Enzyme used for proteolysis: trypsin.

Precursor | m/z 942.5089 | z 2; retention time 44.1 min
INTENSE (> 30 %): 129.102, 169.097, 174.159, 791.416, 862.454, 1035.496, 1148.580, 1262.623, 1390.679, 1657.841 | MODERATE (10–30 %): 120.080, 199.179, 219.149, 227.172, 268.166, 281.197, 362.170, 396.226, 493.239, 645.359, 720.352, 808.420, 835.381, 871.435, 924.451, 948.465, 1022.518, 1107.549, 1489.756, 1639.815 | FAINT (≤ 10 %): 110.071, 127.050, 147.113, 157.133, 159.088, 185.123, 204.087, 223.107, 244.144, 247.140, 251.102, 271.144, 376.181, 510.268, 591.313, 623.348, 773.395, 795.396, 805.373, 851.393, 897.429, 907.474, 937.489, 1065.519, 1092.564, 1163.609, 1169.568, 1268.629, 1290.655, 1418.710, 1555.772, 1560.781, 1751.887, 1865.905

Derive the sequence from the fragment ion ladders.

At charge 2+, a precursor m/z of 942.5089 gives a neutral mass of 1883.003 Da.

y ladder from the C-terminus, baseline water + proton = 19.018:
y(n) 591.313: +572.295 = an unassigned stretch
y(n) 720.352: +129.039 = E
y(n) 835.381: +115.029 = D
y(n) 948.465: +113.084 = L/I
y(n) 1035.496: +87.031 = S
y(n) 1148.580: +113.084 = L/I
y(n) 1262.623: +114.043 = N
y(n) 1390.679: +128.056 = Q
y(n) 1489.756: +99.077 = V
y(n) 1560.781: +71.025 = A
y(n) 1657.841: +97.060 = P
Beyond the last y ion, up to the whole peptide (MH+): 226.17 = maybe L/I + L/I

From these steps alone: (226.17 Da)PAVQNLSLDE(572.295 Da). Each L may be isoleucine.

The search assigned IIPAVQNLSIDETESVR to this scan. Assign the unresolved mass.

II weighs 226.168, for the gap of 226.17.
TESVR weighs 572.292, for the gap of 572.295.
Its calculated mass is 1883.000 Da, and the precursor gives 1883.003.

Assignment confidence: 0.99
Ions assigned:
1657.841 → y15+
1035.496 → y9+
1262.623 → y11+
1390.679 → y12+
1148.580 → y10+
835.381 → y7+
199.179 → a2+
268.166 → internal PAV
948.465 → y8+
1639.815 → y15-H2O+
1489.756 → y13+
720.352 → y6+
396.226 → internal PAVQ
227.172 → b2+
623.348 → internal PAVQNL
510.268 → internal PAVQN
591.313 → y5+
1560.781 → y14+